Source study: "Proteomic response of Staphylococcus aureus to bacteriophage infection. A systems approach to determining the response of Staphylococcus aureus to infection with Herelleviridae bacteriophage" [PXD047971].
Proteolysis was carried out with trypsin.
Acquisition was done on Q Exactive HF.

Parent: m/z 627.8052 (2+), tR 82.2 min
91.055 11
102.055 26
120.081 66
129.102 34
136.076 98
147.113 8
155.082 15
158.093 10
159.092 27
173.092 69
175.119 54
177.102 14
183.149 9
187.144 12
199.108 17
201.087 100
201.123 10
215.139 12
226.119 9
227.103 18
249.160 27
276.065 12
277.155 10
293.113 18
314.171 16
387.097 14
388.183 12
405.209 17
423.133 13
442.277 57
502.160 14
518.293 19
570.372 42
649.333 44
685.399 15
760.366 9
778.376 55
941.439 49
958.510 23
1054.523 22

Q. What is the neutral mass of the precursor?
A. 1253.596 Da, calculated as (m/z − 1.00728) × 2.

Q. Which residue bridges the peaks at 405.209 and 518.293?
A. Here the gap is 113.084, a match for leucine or isoleucine (L/I) with its residue mass of 113.084.

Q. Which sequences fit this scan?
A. AELYEMLTER
Estimated confidence: almost certain, 99%

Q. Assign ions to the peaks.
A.
* 102.055 = E immonium
* 136.076 = Y immonium
* 158.093 = y1-NH3
* 173.092 = a2
* 175.119 = y1
* 187.144 = internal-LT-CO
* 201.087 = b2
* 215.139 = internal-LT
* 249.160 = internal-LY-CO
* 277.155 = internal-LY
* 293.113 = internal-YE
* 314.171 = b3
* 388.183 = y3-NH3
* 405.209 = y3
* 518.293 = y4
* 649.333 = y5
* 760.366 = y6-H2O
* 778.376 = y6
* 941.439 = y7
* 1054.523 = y8

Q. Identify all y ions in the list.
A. y1, y3, y4, y5, y6, y7 and y8.